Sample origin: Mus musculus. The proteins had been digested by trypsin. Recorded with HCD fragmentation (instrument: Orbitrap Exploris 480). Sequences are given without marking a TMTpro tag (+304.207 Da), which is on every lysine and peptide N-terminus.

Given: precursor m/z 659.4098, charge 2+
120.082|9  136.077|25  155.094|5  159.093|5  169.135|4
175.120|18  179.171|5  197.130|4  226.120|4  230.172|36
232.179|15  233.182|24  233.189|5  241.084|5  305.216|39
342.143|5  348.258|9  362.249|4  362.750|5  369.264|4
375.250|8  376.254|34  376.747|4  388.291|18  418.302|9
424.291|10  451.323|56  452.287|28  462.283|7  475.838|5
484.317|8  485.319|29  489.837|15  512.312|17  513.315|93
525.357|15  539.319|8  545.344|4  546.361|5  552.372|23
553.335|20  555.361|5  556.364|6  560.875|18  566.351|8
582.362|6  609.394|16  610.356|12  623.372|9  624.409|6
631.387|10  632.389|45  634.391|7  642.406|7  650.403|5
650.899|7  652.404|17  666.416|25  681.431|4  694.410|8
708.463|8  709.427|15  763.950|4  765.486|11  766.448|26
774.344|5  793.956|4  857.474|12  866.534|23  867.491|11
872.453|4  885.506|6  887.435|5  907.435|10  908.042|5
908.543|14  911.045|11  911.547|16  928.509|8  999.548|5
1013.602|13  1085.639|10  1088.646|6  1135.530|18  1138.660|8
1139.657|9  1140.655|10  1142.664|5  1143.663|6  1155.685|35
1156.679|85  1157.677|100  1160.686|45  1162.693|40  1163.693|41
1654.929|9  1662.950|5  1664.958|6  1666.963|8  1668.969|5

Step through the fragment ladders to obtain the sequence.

The precursor ion (m/z 659.4098, charge 2+) has a neutral mass of 1316.805 Da.

In the y series, reading runs from the C-terminus and begins at water plus a proton (19.018):
y1 451.323: +432.305 = K(+304.21)
y2 552.372: +101.049 = T
y3 609.394: +57.022 = G
y4 708.463: +99.069 = V
y6 866.534: +158.071 = a gap that fits A + S, or G + T (order open)
What is left from the last y ion to MH+: 451.28 = F with the terminal +304.21

b series | from N-terminus | start H+ (1.007):
b1 452.287: +451.280 = F with the terminal +304.21
b2 539.319: +87.032 = S
b3 610.356: +71.037 = A
b4 709.427: +99.071 = V
b5 766.448: +57.021 = G
b6 867.491: +101.043 = T
Step from the last b ion to MH+ less water: 432.31 = K(+304.21)

Record: peptide FSAVGTK, matched; mass 1316.795 Da, calculated.

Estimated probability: 98%
Assigned peaks: 120.082 Imm-F; 305.216 intact tag; 424.291 a(1)+; 451.323 y(1)+; 452.287 b(1)+; 539.319 b(2)+; 552.372 y(2)+; 582.362 a(3)+; 609.394 y(3)+; 610.356 b(3)+; 650.403 p-H2O++; 650.899 p-NH3++; 681.431 a(4)+; 708.463 y(4)+; 709.427 b(4)+; 766.448 b(5)+; 866.534 y(6)+; 867.491 b(6)+